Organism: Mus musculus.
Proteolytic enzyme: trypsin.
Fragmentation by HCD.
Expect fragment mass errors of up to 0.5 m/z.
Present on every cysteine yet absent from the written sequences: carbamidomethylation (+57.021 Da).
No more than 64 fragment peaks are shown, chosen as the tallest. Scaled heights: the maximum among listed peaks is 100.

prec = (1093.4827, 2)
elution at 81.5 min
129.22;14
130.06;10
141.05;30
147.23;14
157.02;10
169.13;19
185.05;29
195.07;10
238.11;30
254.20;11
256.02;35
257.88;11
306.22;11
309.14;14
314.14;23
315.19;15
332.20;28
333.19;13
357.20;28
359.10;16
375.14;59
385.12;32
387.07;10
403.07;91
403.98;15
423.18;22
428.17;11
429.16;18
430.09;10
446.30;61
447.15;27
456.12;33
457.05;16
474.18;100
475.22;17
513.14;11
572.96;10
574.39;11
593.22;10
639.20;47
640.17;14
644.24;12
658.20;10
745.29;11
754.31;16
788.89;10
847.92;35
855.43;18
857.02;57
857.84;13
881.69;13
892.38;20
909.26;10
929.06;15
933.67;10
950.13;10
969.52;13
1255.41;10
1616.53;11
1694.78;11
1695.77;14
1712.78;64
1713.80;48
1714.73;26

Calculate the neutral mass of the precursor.
The calculation (m/z − 1.00728) × 2 returns 2184.951 Da.

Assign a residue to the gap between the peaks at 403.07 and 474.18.
Here the gap is 71.11, a match for alanine (A) with its residue mass of 71.04.

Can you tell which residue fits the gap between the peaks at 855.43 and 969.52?
Difference 114.09, in line with asparagine (N) (residue mass 114.04).

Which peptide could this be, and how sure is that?
APSFAPSSSVDGNNTDSEFEK [99%]

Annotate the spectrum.
- 141.05: a2+
- 147.23: y1+
- 169.13: b2+
- 238.11: b3-H2O+
- 256.02: b3+
- 375.14: a4+
- 385.12: b4-H2O+
- 403.07: b4+
- 403.98: b4+ isotope
- 423.18: y3+
- 446.30: a5+
- 456.12: b5-H2O+
- 474.18: b5+
- 475.22: b5+ isotope
- 639.20: y5+
- 658.20: b7+
- 745.29: b8+
- 754.31: y6+
- 847.92: y16-H2O++
- 855.43: y7+
- 857.02: y16++
- 892.38: y17++
- 969.52: y8+
- 1255.41: y11+
- 1616.53: b17-H2O+
- 1712.78: y16+
- 1713.80: y16+ isotope

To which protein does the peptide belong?
Ankyrin repeat domain-containing protein 11 (Ankrd11, E9Q4F7), residues 305 to 325.

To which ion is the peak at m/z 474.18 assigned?
The ion b5+ gives the peak at m/z 474.18; it corresponds to the first 5 residues (APSFA), charge 1+.